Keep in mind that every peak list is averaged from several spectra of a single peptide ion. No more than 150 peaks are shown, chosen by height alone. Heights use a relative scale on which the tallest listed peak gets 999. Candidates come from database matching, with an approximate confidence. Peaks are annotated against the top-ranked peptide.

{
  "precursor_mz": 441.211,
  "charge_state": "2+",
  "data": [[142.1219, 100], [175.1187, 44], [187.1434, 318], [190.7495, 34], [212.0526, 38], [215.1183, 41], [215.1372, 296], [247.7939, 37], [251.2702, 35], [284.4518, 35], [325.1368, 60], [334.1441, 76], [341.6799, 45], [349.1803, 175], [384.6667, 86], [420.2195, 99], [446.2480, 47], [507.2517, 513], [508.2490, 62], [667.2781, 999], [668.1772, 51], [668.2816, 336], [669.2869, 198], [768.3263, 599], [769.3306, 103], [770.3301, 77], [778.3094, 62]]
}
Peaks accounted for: {"175.1187": "y1", "187.1434": "a2", "215.1372": "b2", "325.1368": "y6-18(2+)", "334.1441": "y6(2+)", "349.1803": "y3", "384.6667": "y7(2+)", "420.2195": "y4", "507.2517": "y5", "508.2490": "y5 13C", "667.2781": "y6", "668.2816": "y6 13C", "669.2869": "y6 13C2", "768.3263": "y7", "769.3306": "y7 13C", "770.3301": "y7 13C2"}
Peptide call: ITC(cam)SASSR
Probability: 99%
PTMs: carbamidomethylation on C3
Elemental formula: C33H60N12O14S
Matched intensity: 88%
Cleavages seen: 6 of 7

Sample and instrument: The experiment used HCD for fragmentation.